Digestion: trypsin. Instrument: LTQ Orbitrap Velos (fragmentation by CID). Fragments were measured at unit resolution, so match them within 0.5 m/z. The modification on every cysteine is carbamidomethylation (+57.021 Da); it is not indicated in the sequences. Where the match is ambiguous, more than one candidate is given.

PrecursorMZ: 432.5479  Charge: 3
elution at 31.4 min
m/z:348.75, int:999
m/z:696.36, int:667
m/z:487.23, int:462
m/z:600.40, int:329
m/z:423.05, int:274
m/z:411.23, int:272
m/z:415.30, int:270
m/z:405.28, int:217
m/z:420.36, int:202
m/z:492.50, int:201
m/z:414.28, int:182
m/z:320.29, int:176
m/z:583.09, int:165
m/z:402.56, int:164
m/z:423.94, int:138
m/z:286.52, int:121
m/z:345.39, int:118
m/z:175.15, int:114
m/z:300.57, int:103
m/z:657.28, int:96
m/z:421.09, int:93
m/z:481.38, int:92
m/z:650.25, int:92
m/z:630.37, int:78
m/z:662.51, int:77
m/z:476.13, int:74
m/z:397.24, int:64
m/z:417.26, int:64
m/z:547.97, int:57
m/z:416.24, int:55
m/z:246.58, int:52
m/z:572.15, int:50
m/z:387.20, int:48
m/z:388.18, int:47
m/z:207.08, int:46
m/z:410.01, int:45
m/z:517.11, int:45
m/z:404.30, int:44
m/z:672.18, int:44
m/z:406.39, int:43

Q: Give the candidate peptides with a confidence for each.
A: VCNLIGM(ox)M(ox)GLR, secure

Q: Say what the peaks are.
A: y1 +R 175.15; y3 +GL 345.39; y6 +GM(ox)M(ox) 696.36; y6++ 348.75; y7++ +I 405.28; b4 487.23; b5 +I 600.40; b5++ 300.57; b6 +G 657.28; y5++ or b6-H2O++ 320.29

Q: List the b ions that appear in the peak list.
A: b4, b5 and b6.